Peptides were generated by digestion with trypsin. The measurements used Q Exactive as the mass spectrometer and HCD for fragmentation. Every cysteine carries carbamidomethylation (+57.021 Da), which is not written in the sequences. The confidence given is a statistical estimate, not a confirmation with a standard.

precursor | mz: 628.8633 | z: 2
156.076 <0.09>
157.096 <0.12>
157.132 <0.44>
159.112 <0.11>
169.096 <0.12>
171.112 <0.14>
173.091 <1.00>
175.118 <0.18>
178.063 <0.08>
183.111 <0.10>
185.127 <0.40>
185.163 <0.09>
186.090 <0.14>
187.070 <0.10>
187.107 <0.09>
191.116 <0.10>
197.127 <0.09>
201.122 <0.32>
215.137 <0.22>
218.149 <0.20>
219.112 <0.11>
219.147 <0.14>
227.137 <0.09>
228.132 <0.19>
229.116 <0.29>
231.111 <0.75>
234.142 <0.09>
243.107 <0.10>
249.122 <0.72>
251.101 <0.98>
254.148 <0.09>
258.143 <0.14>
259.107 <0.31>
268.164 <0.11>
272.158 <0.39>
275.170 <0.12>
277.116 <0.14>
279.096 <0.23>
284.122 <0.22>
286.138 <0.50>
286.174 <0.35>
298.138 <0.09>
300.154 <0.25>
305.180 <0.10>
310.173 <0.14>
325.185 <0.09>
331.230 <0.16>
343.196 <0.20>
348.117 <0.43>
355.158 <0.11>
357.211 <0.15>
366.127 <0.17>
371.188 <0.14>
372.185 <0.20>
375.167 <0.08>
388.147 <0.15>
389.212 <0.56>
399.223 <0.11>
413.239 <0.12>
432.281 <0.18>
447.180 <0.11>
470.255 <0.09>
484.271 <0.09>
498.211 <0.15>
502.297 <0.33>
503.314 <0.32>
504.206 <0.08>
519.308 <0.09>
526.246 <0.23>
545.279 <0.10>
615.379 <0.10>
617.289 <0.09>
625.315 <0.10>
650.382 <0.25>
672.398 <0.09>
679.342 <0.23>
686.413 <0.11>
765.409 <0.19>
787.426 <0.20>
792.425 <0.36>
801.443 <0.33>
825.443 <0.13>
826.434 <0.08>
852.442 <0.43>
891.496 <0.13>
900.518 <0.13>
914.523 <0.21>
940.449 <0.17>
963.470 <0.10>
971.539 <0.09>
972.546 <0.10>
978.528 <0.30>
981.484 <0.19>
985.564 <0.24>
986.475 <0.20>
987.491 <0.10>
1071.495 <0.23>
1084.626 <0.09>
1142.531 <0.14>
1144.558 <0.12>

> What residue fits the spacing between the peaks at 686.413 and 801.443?
The distance between the peaks is 115.030, which fits the residue mass of aspartate (D), 115.027.

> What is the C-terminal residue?
Lysine, written K.

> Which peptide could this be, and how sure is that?
TAVAIDAIINQK (0.90)

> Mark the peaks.
b2 173.091
b3-H2O 254.148
y2-NH3 258.143
b3 272.158
y2 275.170
int AID 300.154
b4-H2O 325.185
b4 343.196
int AIDA 371.188
y3-NH3 372.185
y3 389.212
int VAID 399.223
int IDAI 413.239
y4 502.297
y5 615.379
y6 686.413
y7 801.443
y8 914.523
y9 985.564
y10 1084.626

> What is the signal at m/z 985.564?
The ion y9 gives the peak at m/z 985.564; it corresponds to the last 9 residues (AIDAIINQK), charge 1+.

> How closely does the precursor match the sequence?
Taking 628.8641 as the calculated m/z, the error equals -1.2 ppm.

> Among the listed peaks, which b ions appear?
b2, b3 and b4.

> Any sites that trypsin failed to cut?
None were missed.